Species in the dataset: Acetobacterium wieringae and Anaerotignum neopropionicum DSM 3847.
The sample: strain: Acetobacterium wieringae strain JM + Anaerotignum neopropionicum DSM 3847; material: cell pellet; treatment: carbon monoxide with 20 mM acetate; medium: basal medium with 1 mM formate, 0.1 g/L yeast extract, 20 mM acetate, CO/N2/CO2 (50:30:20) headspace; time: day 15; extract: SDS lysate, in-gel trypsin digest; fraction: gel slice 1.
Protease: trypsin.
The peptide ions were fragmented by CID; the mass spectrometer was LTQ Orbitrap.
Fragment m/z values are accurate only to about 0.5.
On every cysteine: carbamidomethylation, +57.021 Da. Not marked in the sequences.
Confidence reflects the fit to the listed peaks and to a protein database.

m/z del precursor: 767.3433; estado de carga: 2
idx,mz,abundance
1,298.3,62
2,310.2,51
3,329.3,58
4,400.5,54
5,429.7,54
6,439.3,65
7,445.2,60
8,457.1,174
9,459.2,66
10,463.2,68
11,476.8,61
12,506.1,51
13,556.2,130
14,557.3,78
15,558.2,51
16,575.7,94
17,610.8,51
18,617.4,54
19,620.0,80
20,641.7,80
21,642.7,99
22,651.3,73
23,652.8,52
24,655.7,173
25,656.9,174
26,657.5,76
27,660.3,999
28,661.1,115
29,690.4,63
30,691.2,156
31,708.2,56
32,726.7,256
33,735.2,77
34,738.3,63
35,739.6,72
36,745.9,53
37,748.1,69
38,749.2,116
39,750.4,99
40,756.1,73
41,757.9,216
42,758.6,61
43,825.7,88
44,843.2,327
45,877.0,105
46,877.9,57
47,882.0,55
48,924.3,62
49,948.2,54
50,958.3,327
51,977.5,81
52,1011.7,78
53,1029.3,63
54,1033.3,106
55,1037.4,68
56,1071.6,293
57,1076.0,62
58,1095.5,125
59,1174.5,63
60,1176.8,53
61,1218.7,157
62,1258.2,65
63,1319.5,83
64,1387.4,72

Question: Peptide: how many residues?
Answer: 13 residues in total.

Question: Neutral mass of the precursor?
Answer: It comes to 1532.672 Da, via (m/z − 1.00728) × 2.

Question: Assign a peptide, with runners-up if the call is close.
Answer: DVTFLDGEAM[+15.9949]YEK [0.99]

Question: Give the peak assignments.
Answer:
660.3	y11++
958.3	y8+
843.2	y7+
1071.6	y9+
1218.7	y10+
691.2	b6+
1095.5	b10+
1319.5	y11+
1387.4	b12+
748.1	b7+
463.2	b4+
445.2	b4-H2O+
948.2	b9+

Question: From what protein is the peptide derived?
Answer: Trifunctional nucleotide phosphoesterase protein YfkN (yfkN, A0A136WB94, Anaerotignum neopropionicum), residues 183 to 195.

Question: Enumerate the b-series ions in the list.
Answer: b4, b6, b7, b9, b10 and b12.